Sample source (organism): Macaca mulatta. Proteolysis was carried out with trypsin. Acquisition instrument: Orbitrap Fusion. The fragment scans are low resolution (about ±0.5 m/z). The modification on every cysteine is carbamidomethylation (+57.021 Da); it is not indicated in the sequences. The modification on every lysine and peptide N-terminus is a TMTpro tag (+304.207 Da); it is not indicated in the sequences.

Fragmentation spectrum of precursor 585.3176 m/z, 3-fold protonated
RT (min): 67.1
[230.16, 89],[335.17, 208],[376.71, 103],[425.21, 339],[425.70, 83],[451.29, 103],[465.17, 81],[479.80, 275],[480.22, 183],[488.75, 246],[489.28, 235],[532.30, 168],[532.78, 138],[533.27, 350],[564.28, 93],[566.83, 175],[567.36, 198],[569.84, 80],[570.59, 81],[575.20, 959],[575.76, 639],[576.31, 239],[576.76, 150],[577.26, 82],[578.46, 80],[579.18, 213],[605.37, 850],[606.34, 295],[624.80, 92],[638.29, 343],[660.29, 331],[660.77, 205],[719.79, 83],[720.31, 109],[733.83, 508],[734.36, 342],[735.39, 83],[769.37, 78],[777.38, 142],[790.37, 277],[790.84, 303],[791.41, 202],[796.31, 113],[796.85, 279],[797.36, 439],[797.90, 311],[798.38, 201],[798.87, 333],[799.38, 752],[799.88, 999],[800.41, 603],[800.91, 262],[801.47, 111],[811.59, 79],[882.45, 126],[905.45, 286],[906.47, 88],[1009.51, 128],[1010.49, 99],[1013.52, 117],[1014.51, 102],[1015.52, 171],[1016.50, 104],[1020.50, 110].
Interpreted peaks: 425.21 y8^2 or b4^2 | 465.17 b1 | 489.28 b6^2 or y4-17 | 575.20 b8^2 | 605.37 y5 | 606.34 y5+i | 624.80 b9^2 | 660.29 b10^2 | 720.31 y6 | 733.83 b11^2 | 734.36 b3 | 735.39 b3+i | 777.38 y7 | 790.84 b12^2 | 905.45 y9 | 1020.50 y10
Likeliest peptide: CLRDGAGDVAFIR, near certain, 99%
Mass error: +2.5 ppm
Explained intensity: 32%
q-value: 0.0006
Stretches of unproven order: L2-R3, G5-A6